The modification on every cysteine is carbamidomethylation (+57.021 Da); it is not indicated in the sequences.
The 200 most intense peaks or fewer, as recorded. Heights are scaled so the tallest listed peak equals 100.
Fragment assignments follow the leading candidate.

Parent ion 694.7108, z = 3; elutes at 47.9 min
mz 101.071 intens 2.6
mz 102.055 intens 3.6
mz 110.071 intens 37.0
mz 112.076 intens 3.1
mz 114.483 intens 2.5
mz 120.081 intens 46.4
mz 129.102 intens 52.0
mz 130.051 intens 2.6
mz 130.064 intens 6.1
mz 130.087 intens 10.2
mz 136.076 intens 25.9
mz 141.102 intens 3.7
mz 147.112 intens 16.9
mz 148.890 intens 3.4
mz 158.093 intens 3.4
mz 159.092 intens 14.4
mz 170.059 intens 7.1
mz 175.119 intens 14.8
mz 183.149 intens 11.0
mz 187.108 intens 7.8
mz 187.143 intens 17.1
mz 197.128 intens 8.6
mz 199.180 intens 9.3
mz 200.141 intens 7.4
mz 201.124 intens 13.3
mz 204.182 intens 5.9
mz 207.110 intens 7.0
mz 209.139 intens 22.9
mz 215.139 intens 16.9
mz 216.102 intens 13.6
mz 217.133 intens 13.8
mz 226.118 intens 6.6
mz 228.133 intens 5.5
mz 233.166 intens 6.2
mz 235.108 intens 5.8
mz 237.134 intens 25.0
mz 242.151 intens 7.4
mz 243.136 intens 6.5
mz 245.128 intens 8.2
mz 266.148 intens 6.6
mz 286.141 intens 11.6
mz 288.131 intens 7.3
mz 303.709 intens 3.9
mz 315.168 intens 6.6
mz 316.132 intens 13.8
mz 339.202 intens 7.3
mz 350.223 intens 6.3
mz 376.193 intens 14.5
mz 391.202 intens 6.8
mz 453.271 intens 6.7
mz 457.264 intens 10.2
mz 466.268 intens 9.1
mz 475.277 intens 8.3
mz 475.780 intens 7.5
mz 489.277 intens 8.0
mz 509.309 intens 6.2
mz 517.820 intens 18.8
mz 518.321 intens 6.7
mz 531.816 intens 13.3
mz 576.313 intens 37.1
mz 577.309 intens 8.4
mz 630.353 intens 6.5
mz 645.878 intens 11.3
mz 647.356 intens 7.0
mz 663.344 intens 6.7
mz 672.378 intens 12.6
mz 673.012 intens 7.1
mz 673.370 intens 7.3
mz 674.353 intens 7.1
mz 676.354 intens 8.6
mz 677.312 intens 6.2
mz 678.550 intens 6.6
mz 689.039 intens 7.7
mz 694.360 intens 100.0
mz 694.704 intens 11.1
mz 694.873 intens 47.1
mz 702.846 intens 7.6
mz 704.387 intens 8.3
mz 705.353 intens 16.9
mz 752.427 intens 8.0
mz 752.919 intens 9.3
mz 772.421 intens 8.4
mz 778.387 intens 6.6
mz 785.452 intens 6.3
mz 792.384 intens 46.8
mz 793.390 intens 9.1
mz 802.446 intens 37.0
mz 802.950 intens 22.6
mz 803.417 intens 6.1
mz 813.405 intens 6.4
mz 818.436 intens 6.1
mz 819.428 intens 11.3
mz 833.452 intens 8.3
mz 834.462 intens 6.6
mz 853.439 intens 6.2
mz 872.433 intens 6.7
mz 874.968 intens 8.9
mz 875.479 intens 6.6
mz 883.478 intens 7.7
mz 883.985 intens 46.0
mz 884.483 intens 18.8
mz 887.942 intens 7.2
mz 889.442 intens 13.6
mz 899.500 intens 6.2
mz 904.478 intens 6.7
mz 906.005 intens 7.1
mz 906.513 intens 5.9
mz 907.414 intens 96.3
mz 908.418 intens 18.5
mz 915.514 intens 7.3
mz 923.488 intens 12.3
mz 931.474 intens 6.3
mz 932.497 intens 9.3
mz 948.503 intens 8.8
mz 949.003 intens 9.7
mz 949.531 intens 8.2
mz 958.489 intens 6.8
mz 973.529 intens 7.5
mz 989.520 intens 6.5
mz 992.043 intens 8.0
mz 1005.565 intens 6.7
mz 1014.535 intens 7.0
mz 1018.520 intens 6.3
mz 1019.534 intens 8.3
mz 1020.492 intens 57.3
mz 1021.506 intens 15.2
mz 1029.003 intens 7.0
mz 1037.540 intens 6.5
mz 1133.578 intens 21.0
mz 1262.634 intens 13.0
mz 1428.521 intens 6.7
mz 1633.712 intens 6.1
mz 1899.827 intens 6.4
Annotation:
- y1, 175.12
- y4, 376.19
- y5, 489.28
- y6, 576.31
- y7, 705.35
- y8, 792.38
- y9, 907.41
- y10, 1020.49
- y11, 1133.58
- y12, 1262.63
- y17++, 923.49
- b2, 237.13
- b3, 350.22
- b8, 949.53
- b8++, 475.28
- b9++, 531.82
- b11++, 645.88
- y1-NH3, 158.09
- y2-NH3, 245.13
- b8-H2O++, 466.27
- a2, 209.14
- p-NH3+++, 689.04
- int. LGG, 228.13
- int. SLGG, 315.17
- imm. Q, 101.07
- imm. E, 102.06
- imm. H, 110.07
- b8++ M+1, 475.78
- y8 M+1, 793.39
- y9 M+1, 908.42
Possible sequences:
- HVLKTLQELLDSESLGGSR: secure, 99%
Modifications: none; Molecular formula: C89H152N26O31; Theoretical neutral mass: 2081.1117 Da; Backbone bonds with an ion: 12 of 18; Order taken from the database: H1-V2, K4-Q7, G16-S18

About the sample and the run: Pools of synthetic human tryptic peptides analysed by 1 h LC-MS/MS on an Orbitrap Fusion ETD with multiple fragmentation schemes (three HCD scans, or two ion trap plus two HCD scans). MS2 fragmentation method: HCD. These are synthetic peptides, not a digest.